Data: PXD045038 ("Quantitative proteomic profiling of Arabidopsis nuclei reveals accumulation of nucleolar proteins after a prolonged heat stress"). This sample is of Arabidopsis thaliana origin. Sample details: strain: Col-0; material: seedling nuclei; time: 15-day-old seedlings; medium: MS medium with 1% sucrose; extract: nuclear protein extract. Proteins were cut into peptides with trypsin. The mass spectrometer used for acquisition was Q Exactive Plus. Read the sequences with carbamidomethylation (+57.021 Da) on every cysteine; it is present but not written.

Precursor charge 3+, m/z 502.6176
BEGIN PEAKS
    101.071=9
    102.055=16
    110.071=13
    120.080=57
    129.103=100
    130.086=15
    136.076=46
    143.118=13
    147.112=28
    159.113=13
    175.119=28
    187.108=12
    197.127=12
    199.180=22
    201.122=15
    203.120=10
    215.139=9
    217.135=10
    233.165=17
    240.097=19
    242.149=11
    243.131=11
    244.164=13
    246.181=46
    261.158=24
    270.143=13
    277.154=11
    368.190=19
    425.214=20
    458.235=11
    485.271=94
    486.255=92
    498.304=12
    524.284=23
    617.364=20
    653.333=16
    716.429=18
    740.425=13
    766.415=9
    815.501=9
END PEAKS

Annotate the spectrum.
y(1) +R at 175.12, y(3) +YS at 425.21, y(4) +V at 524.28, y(5) +E at 653.33, y(6) +L at 766.42, b(4) at 498.30, b(6) +LE at 740.43, b(2)-H2O++ at 120.08, b(3)-NH3 at 368.19, Q immonium at 101.07, E immonium at 102.06, Y immonium at 136.08

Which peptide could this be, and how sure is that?
KQQILELEVYSR
Posterior probability: 99%

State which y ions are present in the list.
y1, y3, y4, y5 and y6.

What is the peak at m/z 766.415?
Identity of m/z 766.415: y(6) - the last 6 residues (LEVYSR), charge 1+.

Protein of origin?
Probable transcription factor At3g04930 (At3g04930, Q9CAV7), residues 422 to 433 (not unique: other genes encoding it, 3).